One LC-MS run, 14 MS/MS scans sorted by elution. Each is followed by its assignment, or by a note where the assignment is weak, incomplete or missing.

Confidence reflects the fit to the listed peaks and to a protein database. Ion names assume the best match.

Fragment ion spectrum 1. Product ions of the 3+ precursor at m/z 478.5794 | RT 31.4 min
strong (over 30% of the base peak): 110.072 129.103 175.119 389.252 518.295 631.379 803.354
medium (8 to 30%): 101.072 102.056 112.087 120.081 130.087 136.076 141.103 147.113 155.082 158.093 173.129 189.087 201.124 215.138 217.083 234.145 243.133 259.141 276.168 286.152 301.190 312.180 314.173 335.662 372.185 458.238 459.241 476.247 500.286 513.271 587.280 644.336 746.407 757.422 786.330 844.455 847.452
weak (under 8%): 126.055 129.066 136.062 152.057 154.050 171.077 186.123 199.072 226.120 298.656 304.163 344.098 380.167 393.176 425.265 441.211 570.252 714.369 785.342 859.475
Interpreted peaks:
mz,ion
101.072,Q immonium
102.056,E immonium
112.087,R-NH3 immonium
158.093,y1-NH3
175.119,y1
186.123,b1
189.087,internal ES-CO
199.072,internal ES-H2O
215.138,internal IT
217.083,internal ES
226.120,b2-NH3
243.133,internal IE
259.141,y2-NH3
276.168,y2
335.662,b6-H2O 2+
372.185,b3
389.252,y3
393.176,b7-H2O 2+
441.211,b4-H2O
500.286,y4-H2O
518.295,y4
570.252,b5-NH3
587.280,b5
631.379,y5
746.407,y6
785.342,b7-H2O
786.330,b7-NH3
803.354,b7
847.452,y7
Candidate: (cam)-KGESQTDIEITR (confidence 70%)

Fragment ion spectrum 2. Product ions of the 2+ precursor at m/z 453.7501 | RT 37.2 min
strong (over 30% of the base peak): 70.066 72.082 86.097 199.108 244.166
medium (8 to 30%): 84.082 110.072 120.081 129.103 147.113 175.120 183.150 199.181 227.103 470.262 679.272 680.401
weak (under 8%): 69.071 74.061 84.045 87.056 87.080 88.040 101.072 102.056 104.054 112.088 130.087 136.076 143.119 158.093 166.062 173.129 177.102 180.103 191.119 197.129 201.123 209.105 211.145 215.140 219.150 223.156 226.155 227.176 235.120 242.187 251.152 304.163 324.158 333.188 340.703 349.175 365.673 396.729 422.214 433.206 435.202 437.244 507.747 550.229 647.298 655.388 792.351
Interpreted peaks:
mz,ion
70.066,P immonium
84.045,E-H2O immonium
84.082,K-NH3 immonium
86.097,L/I immonium
102.056,E immonium
129.103,y1-H2O
130.087,y1-NH3
147.113,y1
183.150,internal PI-CO
199.108,a2
211.145,internal PI
226.155,y2-H2O
227.103,b2
244.166,y2
324.158,b3
340.703,y6 2+
437.244,b4
470.262,y4
680.401,y6
Candidate: PEPIPEPK (confidence 95%)
Modifications: none
From protein: Serine/arginine repetitive matrix protein 1 (SRRM1, Q8IYB3)
Position in protein: 250-257

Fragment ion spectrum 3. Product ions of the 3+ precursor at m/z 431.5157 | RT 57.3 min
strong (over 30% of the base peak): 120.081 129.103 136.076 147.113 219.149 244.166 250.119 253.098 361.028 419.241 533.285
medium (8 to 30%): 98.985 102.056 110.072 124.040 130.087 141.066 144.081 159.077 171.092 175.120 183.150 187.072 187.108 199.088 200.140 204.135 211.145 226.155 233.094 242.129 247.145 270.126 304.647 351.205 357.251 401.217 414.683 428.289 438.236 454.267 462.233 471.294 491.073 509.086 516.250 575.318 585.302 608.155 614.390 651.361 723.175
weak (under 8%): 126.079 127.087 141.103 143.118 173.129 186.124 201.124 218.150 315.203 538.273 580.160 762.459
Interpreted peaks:
mz,ion
102.056,E immonium
129.103,y1-H2O
130.087,y1-NH3
147.113,y1
159.077,a2
187.072,b2
226.155,y2-H2O
244.166,y2
357.251,y3
454.267,y4-NH3
471.294,y4
491.073,b5-H2O
509.086,b5
580.160,a6
608.155,b6
723.175,b7
Candidate: GEGPDVDVNLPK and an iron(III) ion in place of three protons (+52.911 Da), position not fixed by the fragments (confidence 90%)
From protein: Neuroblast differentiation-associated protein AHNAK (AHNAK, Q09666)

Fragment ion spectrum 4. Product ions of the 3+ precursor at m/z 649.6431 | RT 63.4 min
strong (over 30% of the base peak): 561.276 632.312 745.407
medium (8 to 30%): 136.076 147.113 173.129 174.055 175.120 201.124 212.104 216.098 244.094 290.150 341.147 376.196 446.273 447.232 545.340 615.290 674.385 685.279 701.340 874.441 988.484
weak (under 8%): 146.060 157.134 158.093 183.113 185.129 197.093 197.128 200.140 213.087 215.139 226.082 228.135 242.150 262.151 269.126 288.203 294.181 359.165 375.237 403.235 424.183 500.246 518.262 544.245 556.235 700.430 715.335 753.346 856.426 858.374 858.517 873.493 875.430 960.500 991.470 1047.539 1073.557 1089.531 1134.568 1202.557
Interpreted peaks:
mz,ion
157.134,internal IA-CO
158.093,y1-NH3
175.120,y1
185.129,internal IA
212.104,internal PN
213.087,internal DP
216.098,internal TN
226.082,internal NE-H2O
244.094,internal NE
262.151,y2
290.150,b2
341.147,internal PNE
359.165,y3-NH3
375.237,a3
376.196,y3
403.235,b3
447.232,y4
518.262,b4
544.245,y5-NH3
556.235,internal PNETN
561.276,y5
615.290,y6-NH3
632.312,y6
685.279,internal PNETNE
715.335,y13 2+
856.426,y8-H2O
874.441,y8
988.484,y9
1089.531,y10
Candidate: VW(kyn)LDPNETNEIANANSR (confidence 90%)
Modifications: oxidation to kynurenine on W2
From protein: Large ribosomal subunit protein eL19 (RPL19, P84098)
Position in protein: 22-38

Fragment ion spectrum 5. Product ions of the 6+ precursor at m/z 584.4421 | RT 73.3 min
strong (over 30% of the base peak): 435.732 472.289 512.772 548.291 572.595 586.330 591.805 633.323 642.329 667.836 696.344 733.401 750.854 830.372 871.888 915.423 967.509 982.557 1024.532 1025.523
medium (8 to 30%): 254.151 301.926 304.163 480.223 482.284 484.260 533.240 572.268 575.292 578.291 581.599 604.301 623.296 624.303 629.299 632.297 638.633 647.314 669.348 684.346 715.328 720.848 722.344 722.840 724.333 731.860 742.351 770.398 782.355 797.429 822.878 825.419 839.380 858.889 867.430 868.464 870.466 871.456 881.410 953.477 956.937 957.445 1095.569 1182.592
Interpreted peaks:
mz,ion
254.151,b3-H2O
435.732,y7 2+
472.289,y4
484.260,y8 2+
512.772,y9 2+
548.291,y10 2+
572.595,b16 3+
581.599,parent-NH3 6+
586.330,y5
591.805,y11 2+
633.323,y12-H2O 2+
642.329,y12 2+
722.344,y13 2+
722.840,y13 2+ isotope
733.401,y6
742.351,y14-NH3 2+
750.854,y14 2+
870.466,y7
915.423,b17 2+
956.937,b18-H2O 2+
957.445,b18-NH3 2+
967.509,y8
1024.532,y9
1095.569,y10
1182.592,y11
Candidate: GLTEGLHGFHVHEFGD(-h2o)NTAGC(cam)TSAGPHFNPLSR (confidence 20%); else GLT(-h2o)EGLHGFHVHEFGDNTAGC(cam)TSAGPHFNPLSR (confidence 5%)
The fragments leave the site open.

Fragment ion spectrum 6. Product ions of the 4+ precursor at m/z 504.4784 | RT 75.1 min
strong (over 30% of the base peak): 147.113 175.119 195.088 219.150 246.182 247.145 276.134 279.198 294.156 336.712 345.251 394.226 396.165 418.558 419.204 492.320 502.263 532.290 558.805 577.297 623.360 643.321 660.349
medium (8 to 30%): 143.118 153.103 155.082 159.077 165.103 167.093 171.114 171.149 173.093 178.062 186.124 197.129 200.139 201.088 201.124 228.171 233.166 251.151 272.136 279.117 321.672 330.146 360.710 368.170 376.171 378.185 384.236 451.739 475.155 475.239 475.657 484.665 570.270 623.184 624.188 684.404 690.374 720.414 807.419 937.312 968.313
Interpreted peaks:
mz,ion
147.113,y1
167.093,a2
195.088,b2
228.171,y2-H2O
246.182,y2
294.156,b3
345.251,y3
360.710,y6 2+
376.171,internal PMF
378.185,internal MFV
475.155,b8-H2O 2+
475.239,internal PMFV
492.320,y4
623.184,b5
623.360,y5
720.414,y6
Candidate: GHVFEESQVAGTPMFVVK, carrying an iron(III) ion in place of three protons (+52.911 Da) at an undetermined site (confidence 90%)
From protein: Elongation factor 2 (EEF2, P13639)
Position in protein: 768-785

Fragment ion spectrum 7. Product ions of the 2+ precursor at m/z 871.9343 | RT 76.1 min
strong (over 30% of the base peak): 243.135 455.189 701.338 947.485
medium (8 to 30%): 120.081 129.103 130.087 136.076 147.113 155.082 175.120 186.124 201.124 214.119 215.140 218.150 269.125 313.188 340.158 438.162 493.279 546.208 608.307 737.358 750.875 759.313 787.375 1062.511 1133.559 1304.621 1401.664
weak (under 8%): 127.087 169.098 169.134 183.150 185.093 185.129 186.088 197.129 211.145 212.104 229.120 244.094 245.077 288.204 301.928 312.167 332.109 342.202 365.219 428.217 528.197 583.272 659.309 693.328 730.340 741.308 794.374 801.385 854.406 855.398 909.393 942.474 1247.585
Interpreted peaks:
mz,ion
120.081,F immonium
127.087,internal PG-CO
129.103,y1-H2O
130.087,y1-NH3
147.113,y1
155.082,internal PG
169.134,internal VP-CO
183.150,internal PL-CO
186.088,internal NA
197.129,internal VP
201.124,y2-NH3
211.145,internal PL
215.140,a2
218.150,y2
229.120,internal EV
243.135,b2
244.094,internal DQ
245.077,internal ED
269.125,internal PGN
342.202,b3
365.219,y3
455.189,internal PGNAD
493.279,y4
583.272,internal PLEDQ
608.307,y5
701.338,y13 2+
730.340,internal PLEDQF
737.358,y6
750.875,y14 2+
947.485,y8
1062.511,y9
1133.559,y10
1247.585,y11
1304.621,y12
1401.664,y13
Candidate: IEVPGNADPLEDQFAK (confidence 99%)
Modifications: none
From protein: Ribosome biogenesis regulatory protein homolog (RRS1, Q15050)
Position in protein: 158-173

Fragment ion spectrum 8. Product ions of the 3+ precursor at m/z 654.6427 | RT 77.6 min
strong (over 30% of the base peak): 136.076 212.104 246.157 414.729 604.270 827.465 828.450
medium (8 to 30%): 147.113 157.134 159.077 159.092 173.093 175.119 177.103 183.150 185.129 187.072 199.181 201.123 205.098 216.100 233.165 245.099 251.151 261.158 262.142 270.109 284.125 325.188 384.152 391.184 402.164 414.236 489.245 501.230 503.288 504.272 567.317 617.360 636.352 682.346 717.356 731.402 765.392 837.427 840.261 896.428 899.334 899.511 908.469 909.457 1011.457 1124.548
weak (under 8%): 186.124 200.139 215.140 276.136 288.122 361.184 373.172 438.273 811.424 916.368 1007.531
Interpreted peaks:
mz,ion
147.113,y1
159.077,a2
187.072,b2
262.142,y2
270.109,b3-H2O
276.136,internal GFA
288.122,b3
325.188,internal PNI
373.172,y3-H2O
384.152,b4-H2O
391.184,y3
402.164,b4
414.729,y7 2+
438.273,internal PNIL
501.230,b5
504.272,y4
567.317,internal PNILE
617.360,y5
682.346,internal PNILEN(deam)
731.402,y6
811.424,y7-NH3
828.450,y7
899.334,b10-NH3
916.368,b10
Candidate: DATNVGDEGGFAPNILEN(deam)K (confidence 98%)
Modifications: deamidation on N18
From protein: Alpha-enolase (ENO1, P06733)
Position in protein: 203-221

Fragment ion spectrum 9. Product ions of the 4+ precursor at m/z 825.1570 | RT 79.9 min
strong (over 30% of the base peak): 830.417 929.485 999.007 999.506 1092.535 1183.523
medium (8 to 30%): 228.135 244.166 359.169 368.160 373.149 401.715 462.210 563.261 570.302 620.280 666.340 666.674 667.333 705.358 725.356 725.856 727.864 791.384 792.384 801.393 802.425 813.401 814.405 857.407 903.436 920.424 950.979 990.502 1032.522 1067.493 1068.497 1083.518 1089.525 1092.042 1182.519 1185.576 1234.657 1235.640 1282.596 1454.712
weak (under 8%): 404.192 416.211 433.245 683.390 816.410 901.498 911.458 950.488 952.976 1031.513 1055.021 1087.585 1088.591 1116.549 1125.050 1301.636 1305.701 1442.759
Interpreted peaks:
mz,ion
359.169,b7 2+
416.211,y4-NH3
433.245,y4
462.210,b4
563.261,b5
570.302,y5
620.280,b6
666.340,y18 3+
666.674,y18 3+ isotope
683.390,y6
802.425,a8
813.401,b8-NH3
830.417,b8
901.498,a9
929.485,b9
950.488,y17 2+
990.502,y18-NH3 2+
999.007,y18 2+
999.506,y18 2+ isotope
1055.021,y19-NH3 2+
1083.518,y20-NH3 2+
1087.585,y9
1088.591,y9 isotope
1092.042,y20 2+
1092.535,y20 2+ isotope
1234.657,y10
1301.636,b12
1305.701,y11
1442.759,y12
Candidate: VD(-h2o)HQTGPIVWGEPGTNGQHAFYQLIHQGTK (confidence 80%)

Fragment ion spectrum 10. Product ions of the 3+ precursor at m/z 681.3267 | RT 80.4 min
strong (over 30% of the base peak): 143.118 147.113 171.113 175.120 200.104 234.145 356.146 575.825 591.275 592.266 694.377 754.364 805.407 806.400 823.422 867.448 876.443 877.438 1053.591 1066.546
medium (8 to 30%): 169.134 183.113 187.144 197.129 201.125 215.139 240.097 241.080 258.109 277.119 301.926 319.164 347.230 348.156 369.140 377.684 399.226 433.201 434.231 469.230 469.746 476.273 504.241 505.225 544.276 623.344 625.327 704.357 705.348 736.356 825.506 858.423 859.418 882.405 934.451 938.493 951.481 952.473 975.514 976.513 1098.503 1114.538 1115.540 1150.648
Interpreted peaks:
mz,ion
143.118,a2
147.113,y1
171.113,b2
234.145,y2
347.230,y3
348.156,internal EAF
476.273,y4
623.344,y5
694.377,y6
805.407,y7-H2O
806.400,y7-NH3
823.422,y7
934.451,y8-NH3
951.481,y8
1114.538,y9
1115.540,y9 isotope
Candidate: GIVDQSQ(deam)QAYQEAFEISK (confidence 30%); else GIVDQSQQ(deam)AYQEAFEISK (confidence 30%); else GIVDQ(deam)SQQAYQEAFEISK (confidence 25%); else GIVDQSQQAYQ(deam)EAFEISK (confidence 5%)
The fragments leave the site open.
From protein: 14-3-3 protein zeta/delta (YWHAZ, P63104)
Position in protein: 140-157

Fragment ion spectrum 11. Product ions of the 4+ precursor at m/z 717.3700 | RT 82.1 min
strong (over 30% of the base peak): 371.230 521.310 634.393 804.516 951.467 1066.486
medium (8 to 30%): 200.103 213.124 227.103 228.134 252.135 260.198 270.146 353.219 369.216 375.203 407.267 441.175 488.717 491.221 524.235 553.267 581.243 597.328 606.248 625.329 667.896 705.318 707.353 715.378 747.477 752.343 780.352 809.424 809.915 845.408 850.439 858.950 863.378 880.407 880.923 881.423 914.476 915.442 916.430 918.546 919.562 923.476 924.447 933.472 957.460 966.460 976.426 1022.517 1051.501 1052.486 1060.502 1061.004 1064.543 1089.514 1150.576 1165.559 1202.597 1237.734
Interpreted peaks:
mz,ion
200.103,internal AQ
227.103,internal EP
228.134,internal QV
260.198,y2
353.219,b3-H2O
371.230,b3
375.203,internal INF
407.267,y3
441.175,internal TSHD
521.310,y4
597.328,b5
625.329,b12 2+
634.393,y5
715.378,y13 2+
747.477,y6
809.424,y15 2+
845.408,b16 2+
850.439,y16-NH3 2+
858.950,y16 2+
880.923,b17 2+
881.423,b17 2+ isotope
914.476,y17-NH3 2+
915.442,b18-H2O 2+
918.546,y8
924.447,b18 2+
933.472,b9-H2O
966.460,b19-NH3 2+
1022.517,b10
1051.501,b21-H2O 2+
1060.502,b21 2+
1061.004,b21 2+ isotope
1150.576,b11
Candidate: KIEPELD(-h2o)GSAQVTSHDASTNGLINFIK (confidence 65%); else KIEPELDGS(-h2o)AQVTSHDASTNGLINFIK (confidence 20%)
The fragments leave the site open.
From protein: Glucose-6-phosphate isomerase (GPI, P06744)
Position in protein: 524-550

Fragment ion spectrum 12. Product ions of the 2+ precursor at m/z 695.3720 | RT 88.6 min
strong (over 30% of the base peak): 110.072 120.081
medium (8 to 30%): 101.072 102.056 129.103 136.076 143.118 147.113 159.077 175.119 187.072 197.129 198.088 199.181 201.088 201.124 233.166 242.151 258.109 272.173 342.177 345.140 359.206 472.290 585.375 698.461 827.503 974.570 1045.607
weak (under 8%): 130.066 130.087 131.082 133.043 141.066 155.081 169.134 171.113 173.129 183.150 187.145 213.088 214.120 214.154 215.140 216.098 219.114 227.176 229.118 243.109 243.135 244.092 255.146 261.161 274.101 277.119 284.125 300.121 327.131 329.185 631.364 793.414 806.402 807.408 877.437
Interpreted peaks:
mz,ion
102.056,E immonium
120.081,F immonium
131.082,a2
141.066,b2-H2O
159.077,b2
173.129,internal LS-CO
175.119,y1
187.072,internal GQ(deam)
198.088,b3-H2O
199.181,internal LI-CO
201.088,internal Q(deam)A
201.124,internal LS
215.140,internal EL-CO
216.098,b3
219.114,internal AF
227.176,internal LI
243.135,internal EL
255.146,y2-NH3
258.109,internal GQ(deam)A
272.173,y2
277.119,internal FE
327.131,b4-H2O
342.177,y3-NH3
345.140,b4
359.206,y3
472.290,y4
585.375,y5
698.461,y6
827.503,y7
974.570,y8
1045.607,y9
Candidate: ASGQ(deam)AFELILSPR (confidence 99%)
Modifications: deamidation on Q4
From protein: Stathmin (STMN1, P16949)
Position in protein: 15-27

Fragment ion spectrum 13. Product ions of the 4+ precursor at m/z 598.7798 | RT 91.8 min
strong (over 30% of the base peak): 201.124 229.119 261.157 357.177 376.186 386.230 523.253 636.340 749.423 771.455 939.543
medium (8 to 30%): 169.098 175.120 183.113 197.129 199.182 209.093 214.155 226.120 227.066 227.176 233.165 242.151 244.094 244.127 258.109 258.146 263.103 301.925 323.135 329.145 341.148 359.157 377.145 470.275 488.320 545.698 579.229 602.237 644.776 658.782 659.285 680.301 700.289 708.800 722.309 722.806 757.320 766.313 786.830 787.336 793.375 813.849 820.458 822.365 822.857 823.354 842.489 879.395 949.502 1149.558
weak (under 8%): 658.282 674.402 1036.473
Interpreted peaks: -
Candidate: unidentified

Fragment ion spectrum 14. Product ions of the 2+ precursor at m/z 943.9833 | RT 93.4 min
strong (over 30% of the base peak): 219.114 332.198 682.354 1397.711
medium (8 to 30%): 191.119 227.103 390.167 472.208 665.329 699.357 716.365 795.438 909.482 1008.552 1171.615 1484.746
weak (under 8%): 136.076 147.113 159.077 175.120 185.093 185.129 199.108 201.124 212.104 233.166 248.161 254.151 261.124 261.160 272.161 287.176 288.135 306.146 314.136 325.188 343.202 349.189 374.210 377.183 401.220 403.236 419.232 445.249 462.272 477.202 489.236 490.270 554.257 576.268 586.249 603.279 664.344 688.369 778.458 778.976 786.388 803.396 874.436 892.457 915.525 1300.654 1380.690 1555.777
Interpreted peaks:
mz,ion
136.076,Y immonium
147.113,y1
159.077,internal AS
185.093,internal SP
185.129,internal LA
191.119,a2
199.108,internal PE-CO
219.114,b2
227.103,internal PE
233.166,internal FL-CO
254.151,internal LAS-H2O
261.160,internal FL
272.161,internal LAS
314.136,internal SPE
325.188,internal NLP
332.198,b3
377.183,internal YVN
390.167,internal PEY
403.236,b4
419.232,internal FLAS
462.272,a5
477.202,internal SPEY
489.236,internal PEYV
490.270,b5
603.279,internal PEYVN
665.329,y7-NH3
682.354,y7
688.369,a7
699.357,y13 2+
716.365,b7
795.438,y8
892.457,y9-NH3
909.482,y9
1008.552,y10
1171.615,y11
1300.654,y12
1380.690,y13-NH3
1397.711,y13
1484.746,y14
1555.777,y15
Candidate: AFLASPEYVNLPIN(-nh3)GNGK (confidence 35%); else AFLASPEYVNLPINGN(-nh3)GK (confidence 35%)
The fragments leave the site open.

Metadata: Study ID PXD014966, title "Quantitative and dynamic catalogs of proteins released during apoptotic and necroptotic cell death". Sample species: Homo sapiens. Experimental condition: time: 7 h; method: label-free. Digestion enzyme: trypsin. Precursor fragmentation: HCD.